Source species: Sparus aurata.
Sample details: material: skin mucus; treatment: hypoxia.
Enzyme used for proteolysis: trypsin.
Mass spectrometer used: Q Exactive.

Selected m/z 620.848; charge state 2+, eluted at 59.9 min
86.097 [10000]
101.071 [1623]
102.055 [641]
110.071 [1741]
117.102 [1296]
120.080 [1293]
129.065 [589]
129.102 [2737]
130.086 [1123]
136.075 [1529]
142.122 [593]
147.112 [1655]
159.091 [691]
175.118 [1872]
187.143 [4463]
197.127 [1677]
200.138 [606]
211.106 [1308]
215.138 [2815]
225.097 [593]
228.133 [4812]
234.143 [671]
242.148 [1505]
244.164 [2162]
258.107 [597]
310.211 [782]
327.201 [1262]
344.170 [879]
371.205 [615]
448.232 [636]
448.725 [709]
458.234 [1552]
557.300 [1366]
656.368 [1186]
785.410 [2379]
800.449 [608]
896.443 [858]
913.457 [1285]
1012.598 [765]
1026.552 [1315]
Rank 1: ITLQEVVSHSK (0.99)
Modifications: none | Calculated mass: 1239.6823 Da | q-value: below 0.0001 | Source protein: IQ motif containing GTPase activating protein 1 (IQGAP1, A0A671W2W0) | Residues: 1003-1013 | Protein's organism: Sparus aurata | Order taken from the database: I1-T2, L3-Q4
Ions assigned: 147.112 (y1), 234.143 (y2), 371.205 (y3), 458.234 (y4), 557.300 (y5), 656.368 (y6), 785.410 (y7), 1026.552 (y9), 215.138 (b2), 129.102 (y1-18), 130.086 (y1-17), 896.443 (y8-17), 448.232 (y8-18(2+)), 448.725 (y8-17(2+)), 197.127 (b2-18), 310.211 (b3-18), 187.143 (a2), 225.097 (int(SH)), 242.148 (int(LQ)), 258.107 (int(QE)), 86.097 (imm(L/I)), 101.071 (imm(Q)), 102.055 (imm(E)), 110.071 (imm(H))